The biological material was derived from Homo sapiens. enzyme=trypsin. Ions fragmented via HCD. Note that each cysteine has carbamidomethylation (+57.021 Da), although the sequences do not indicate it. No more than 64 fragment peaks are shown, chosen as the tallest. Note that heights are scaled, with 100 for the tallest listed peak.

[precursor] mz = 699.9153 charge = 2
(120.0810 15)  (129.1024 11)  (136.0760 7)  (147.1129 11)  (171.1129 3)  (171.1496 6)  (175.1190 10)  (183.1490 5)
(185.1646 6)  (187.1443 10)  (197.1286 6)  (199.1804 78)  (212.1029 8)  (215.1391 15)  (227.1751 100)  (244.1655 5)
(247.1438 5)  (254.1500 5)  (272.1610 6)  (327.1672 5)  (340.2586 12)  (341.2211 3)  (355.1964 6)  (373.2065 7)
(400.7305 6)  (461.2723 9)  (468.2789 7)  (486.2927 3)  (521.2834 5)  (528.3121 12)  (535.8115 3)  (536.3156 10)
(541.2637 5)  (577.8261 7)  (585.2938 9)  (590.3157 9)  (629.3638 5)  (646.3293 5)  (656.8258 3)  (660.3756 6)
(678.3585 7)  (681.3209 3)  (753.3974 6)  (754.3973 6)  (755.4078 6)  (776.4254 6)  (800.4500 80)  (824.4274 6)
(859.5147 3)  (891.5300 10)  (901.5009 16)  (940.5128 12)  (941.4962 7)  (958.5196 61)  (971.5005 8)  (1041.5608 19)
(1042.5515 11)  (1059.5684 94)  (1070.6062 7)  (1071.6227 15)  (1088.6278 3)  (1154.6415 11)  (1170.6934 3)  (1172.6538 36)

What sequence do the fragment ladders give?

A neutral mass of 1397.816 Da follows from the precursor at m/z 699.9153 with charge 2+.

y ions in order from the C-terminus, measured from water plus a proton (19.018):
y1 147.1129: +128.0951 = K
y? 461.2723: +314.1594 = a gap that may be K + W (this step gives no order)
y? 590.3157: +129.0434 = possibly E
y? 800.4500: +210.1343 = a gap that may be L/I + P (this step gives no order)
y? 901.5009: +101.0509 = T
y? 958.5196: +57.0187 = G
y? 1059.5684: +101.0488 = T
y? 1172.6538: +113.0854 = L/I
MH+ - last y ion: 226.17 = possibly L/I + L/I

Take a proton (1.007) as the start and read the b series from the N-terminus:
b2 227.1751: +226.1678 = possibly L/I + L/I
b3 340.2586: +113.0835 = L/I

Combined: <gap 226.1678>LTGT<gap 210.1343><gap 129.0434><gap 314.1594>K. These steps give only the mass of each gap. Leu and Ile weigh the same, so both are written L.

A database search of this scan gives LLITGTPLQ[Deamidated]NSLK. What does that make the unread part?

226.1678: LL, 226.168 by calculation
210.1343: PL, 210.137 by calculation
129.0434: Q[Deamidated], 129.043 by calculation
314.1594: NSL, 314.159 by calculation
Calculated mass 1397.813 Da; observed 1397.816 Da.

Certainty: 0.95
Fragment matches:
- 147.1129: y1
- 461.2723: y4
- 590.3157: y5
- 800.4500: y7
- 400.7305: y7^2
- 901.5009: y8
- 958.5196: y9
- 1059.5684: y10
- 1172.6538: y11
- 227.1751: b2
- 340.2586: b3
- 129.1024: y1-H2O
- 940.5128: y9-H2O
- 941.4962: y9-NH3
- 1041.5608: y10-H2O
- 1042.5515: y10-NH3
- 521.2834: y10-H2O^2
- 1154.6415: y11-H2O
- 577.8261: y11-H2O^2
- 199.1804: a2
- 187.1443: internal IT-CO
- 197.1286: internal IT-H2O
- 215.1391: internal IT
- 254.1500: internal ITG-H2O
- 272.1610: internal ITG
- 373.2065: internal ITGT
- 541.2637: internal PLQ[Deamidated]NS